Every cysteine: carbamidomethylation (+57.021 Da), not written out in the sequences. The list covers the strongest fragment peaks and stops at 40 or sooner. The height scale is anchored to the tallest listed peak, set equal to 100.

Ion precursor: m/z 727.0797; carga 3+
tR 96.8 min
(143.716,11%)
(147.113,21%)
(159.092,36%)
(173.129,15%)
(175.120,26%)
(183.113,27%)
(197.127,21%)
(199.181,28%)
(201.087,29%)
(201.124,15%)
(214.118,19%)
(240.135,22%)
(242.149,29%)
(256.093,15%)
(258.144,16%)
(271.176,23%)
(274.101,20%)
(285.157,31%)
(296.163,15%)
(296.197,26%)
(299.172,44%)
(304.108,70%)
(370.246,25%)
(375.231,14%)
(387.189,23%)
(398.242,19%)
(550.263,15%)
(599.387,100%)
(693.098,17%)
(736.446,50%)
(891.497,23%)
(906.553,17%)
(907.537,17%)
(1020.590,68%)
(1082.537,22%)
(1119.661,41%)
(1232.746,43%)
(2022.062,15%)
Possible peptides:
1. GALGVGDTLYLVNGLHPLTLR | 99%
PTMs: none | Calculated mass: 2178.2161 Da | Precursor error: +0.5 ppm | Bonds covered: 10 of 20 | Protein: Polynucleotide kinase 3'-phosphatase (PNKP, A0AAA9TS03) | Location: 71-91 | Taxon: Bos taurus | Observed mass: 2178.217 Da
Peak labels:
(143.716,11%) (?)
(147.113,21%) (?)
(159.092,36%) (?)
(173.129,15%) (?)
(175.120,26%) (y1)
(183.113,27%) (?)
(197.127,21%) (?)
(199.181,28%) (?)
(201.087,29%) (?)
(201.124,15%) (?)
(214.118,19%) (internal VN)
(240.135,22%) (?)
(242.149,29%) (b3)
(256.093,15%) (internal GDT-H2O)
(258.144,16%) (?)
(271.176,23%) (y2-NH3)
(274.101,20%) (internal GDT)
(285.157,31%) (internal NGL)
(296.163,15%) (?)
(296.197,26%) (?)
(299.172,44%) (b4)
(304.108,70%) (?)
(370.246,25%) (a5)
(375.231,14%) (?)
(387.189,23%) (internal GDTL)
(398.242,19%) (b5)
(550.263,15%) (?)
(599.387,100%) (y5)
(693.098,17%) (?)
(736.446,50%) (y6)
(891.497,23%) (y16++)
(906.553,17%) (y8)
(907.537,17%) (?)
(1020.590,68%) (y9)
(1082.537,22%) (?)
(1119.661,41%) (y10)
(1232.746,43%) (y11)
(2022.062,15%) (?)

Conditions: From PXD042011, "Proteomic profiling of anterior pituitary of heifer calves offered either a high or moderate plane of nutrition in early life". Organism(s): Bos taurus. Sample conditions: material: anterior pituitary; time: 21 weeks of age. Digested with trypsin. Instrument: Q Exactive HF (fragmentation by HCD).